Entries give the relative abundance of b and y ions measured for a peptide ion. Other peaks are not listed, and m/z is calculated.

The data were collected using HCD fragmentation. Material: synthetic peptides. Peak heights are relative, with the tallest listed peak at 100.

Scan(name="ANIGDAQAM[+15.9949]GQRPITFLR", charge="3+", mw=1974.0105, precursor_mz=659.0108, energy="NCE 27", peak_list={175.119: (1, "y1"), 186.087: (45, "b2"), 299.171: (6, "b3"), 356.193: (2, "b4"), 451.782: (1, "y7++"), 471.220: (1, "b5"), 544.322: (3, "y9++"), 617.840: (4, "y10++"), 653.358: (18, "y11++"), 717.388: (16, "y12++"), 746.456: (2, "y6"), 752.906: (22, "y13++"), 810.420: (22, "y14++"), 838.930: (100, "y15++"), 844.415: (2, "b16++"), 895.473: (22, "y16++"), 900.957: (1, "b17++")})

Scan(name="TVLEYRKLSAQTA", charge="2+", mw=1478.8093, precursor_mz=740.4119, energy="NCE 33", peak_list={191.103: (26, "y2"), 201.123: (100, "b2"), 314.207: (19, "b3"), 319.161: (8, "y3"), 390.198: (1, "y4"), 443.250: (10, "b4"), 477.230: (2, "y5"), 502.300: (2, "b8++"), 519.291: (7, "y9++"), 545.816: (6, "b9++"), 581.335: (2, "b10++"), 583.812: (3, "y10++"), 640.354: (36, "y11++"), 645.364: (13, "b11++"), 689.888: (6, "y12++"), 695.888: (9, "b12++"), 718.409: (10, "y7"), 762.414: (9, "b6"), 874.510: (8, "y8"), 890.509: (15, "b7"), 1003.594: (20, "b8"), 1037.574: (20, "y9"), 1090.625: (19, "b9"), 1161.663: (18, "b10"), 1166.616: (23, "y10"), 1279.700: (36, "y11"), 1289.721: (12, "b11")})

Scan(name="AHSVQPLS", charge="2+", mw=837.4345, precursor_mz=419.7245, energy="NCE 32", peak_list={106.050: (7, "y1"), 110.071: (5, "imm H"), 209.103: (26, "b2"), 219.134: (2, "y2"), 262.135: (19, "b5++"), 296.135: (11, "b3"), 310.661: (6, "b6++"), 316.187: (7, "y3"), 367.203: (2, "b7++"), 395.204: (19, "b4"), 523.262: (100, "b5"), 620.315: (2, "b6")})

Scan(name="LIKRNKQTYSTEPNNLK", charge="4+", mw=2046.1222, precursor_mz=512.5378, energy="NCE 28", peak_list={147.113: (2, "y1"), 227.175: (2, "b2"), 260.197: (2, "y2"), 293.171: (43, "y5++"), 374.240: (3, "y3"), 382.565: (1, "b9+++"), 445.258: (3, "b11+++"), 488.283: (16, "y4"), 491.811: (2, "b8++"), 573.343: (11, "b9++"), 585.336: (100, "y5"), 616.859: (13, "b10++"), 667.383: (32, "b11++"), 714.378: (7, "y6"), 731.904: (22, "b12++"), 815.426: (2, "y7")})

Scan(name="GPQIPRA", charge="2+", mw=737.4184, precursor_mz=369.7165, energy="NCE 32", peak_list={155.081: (27, "b2"), 246.156: (4, "y2"), 283.140: (13, "b3"), 341.206: (17, "y6++"), 343.209: (85, "y3"), 456.293: (76, "y4"), 584.352: (100, "y5")})

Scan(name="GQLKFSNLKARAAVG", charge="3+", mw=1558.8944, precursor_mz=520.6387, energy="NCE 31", peak_list={175.108: (17, "y2"), 186.087: (71, "b2"), 299.171: (14, "b3"), 336.711: (10, "y7++"), 393.253: (7, "y8++"), 427.266: (2, "b4"), 450.275: (6, "y9++"), 473.283: (7, "y5"), 493.791: (13, "y10++"), 544.320: (77, "y6"), 567.325: (64, "y11++"), 574.335: (4, "b5"), 622.367: (3, "b11++"), 631.372: (84, "y12++"), 661.367: (4, "b6"), 672.415: (46, "y7"), 687.914: (100, "y13++"), 693.404: (22, "b13++"), 742.938: (6, "b14++"), 775.410: (18, "b7"), 785.499: (7, "y8"), 888.494: (8, "b8"), 899.542: (3, "y9"), 986.574: (6, "y10"), 1133.643: (5, "y11")})

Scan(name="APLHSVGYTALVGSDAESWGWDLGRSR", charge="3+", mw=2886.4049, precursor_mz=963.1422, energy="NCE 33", peak_list={169.097: (23, "b2"), 175.119: (17, "y1"), 262.151: (6, "y2"), 282.181: (5, "b3"), 294.682: (41, "y5++"), 303.174: (3, "b6++"), 419.240: (20, "b4"), 473.746: (3, "y8++"), 475.274: (4, "y4"), 506.272: (15, "b5"), 566.786: (3, "y9++"), 588.358: (50, "y5"), 605.341: (8, "b6"), 610.302: (12, "y10++"), 703.385: (5, "y6"), 710.342: (52, "y12++"), 767.855: (3, "y13++"), 825.425: (5, "b8"), 839.882: (9, "y15++"), 889.416: (8, "y16++"), 926.473: (4, "b9"), 945.958: (9, "y17++"), 971.471: (2, "b19++"), 981.477: (12, "y18++"), 997.510: (4, "b10"), 1032.001: (16, "y19++"), 1110.594: (5, "b11"), 1113.532: (10, "y20++"), 1132.565: (2, "y9"), 1142.043: (59, "y21++"), 1191.577: (42, "y22++"), 1219.597: (9, "y10"), 1235.093: (80, "y23++"), 1235.587: (100, "b24++"), 1303.623: (13, "y24++"), 1360.165: (11, "y25++"), 1408.691: (3, "y26++"), 1419.676: (9, "y12")})

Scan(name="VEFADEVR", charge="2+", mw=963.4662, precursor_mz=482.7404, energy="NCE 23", peak_list={175.119: (1, "y1"), 229.118: (49, "b2"), 274.187: (3, "y2"), 368.685: (9, "y6++"), 376.187: (5, "b3"), 403.230: (4, "y3"), 433.206: (1, "y7++"), 447.224: (1, "b4"), 518.257: (11, "y4"), 589.294: (21, "y5"), 736.362: (100, "y6"), 865.405: (15, "y7")})

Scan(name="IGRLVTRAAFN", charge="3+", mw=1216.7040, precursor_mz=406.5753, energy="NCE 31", peak_list={133.061: (49, "y1"), 280.129: (4, "y2"), 327.214: (5, "b3"), 398.761: (13, "b7++"), 434.280: (14, "b8++"), 440.298: (2, "b4"), 469.798: (100, "b9++"), 539.366: (2, "b5"), 543.333: (85, "b10++"), 552.817: (29, "y10++"), 679.352: (4, "y6"), 938.589: (2, "b9")})

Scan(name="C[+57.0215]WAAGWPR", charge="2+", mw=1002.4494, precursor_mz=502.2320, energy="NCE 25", peak_list={175.119: (2, "y1"), 272.172: (17, "y2"), 347.117: (32, "b2"), 418.154: (25, "b3"), 458.251: (5, "y3"), 489.191: (6, "b4"), 515.273: (30, "y4"), 586.310: (44, "y5"), 657.347: (100, "y6"), 732.292: (3, "b6"), 843.426: (7, "y7")})